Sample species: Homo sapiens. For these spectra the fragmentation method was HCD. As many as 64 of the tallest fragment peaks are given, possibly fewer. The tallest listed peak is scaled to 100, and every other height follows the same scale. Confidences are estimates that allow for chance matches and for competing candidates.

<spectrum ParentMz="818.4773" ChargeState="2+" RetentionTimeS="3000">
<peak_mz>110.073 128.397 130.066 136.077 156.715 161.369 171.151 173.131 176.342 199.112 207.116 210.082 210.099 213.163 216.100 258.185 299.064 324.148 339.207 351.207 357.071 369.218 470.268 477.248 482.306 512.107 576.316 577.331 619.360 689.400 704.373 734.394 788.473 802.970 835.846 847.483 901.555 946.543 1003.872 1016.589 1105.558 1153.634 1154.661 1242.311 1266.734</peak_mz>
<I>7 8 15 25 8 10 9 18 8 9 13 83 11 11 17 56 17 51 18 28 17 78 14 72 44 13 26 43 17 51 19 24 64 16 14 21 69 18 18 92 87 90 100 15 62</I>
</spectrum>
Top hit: [+42.0106]-KAKIHDIVLVGGSTR
Probability correct: 0.99
Modified residues: acetylation on the N-terminus
Chemical formula: C72H126N22O21
Precursor mass error: -4.1 ppm
Intensity explained: 38%
Organism: Homo sapiens
Neutral mass: 1634.940 Da
Stretches of unproven order: K1-K3, G11-R15
Peak assignments:
477.248 y(5)
576.316 y(6)
689.400 y(7)
788.473 y(8)
901.555 y(9)
1016.589 y(10)
1153.634 y(11)
577.331 y(11) 2+
1266.734 y(12)
110.073 immonium H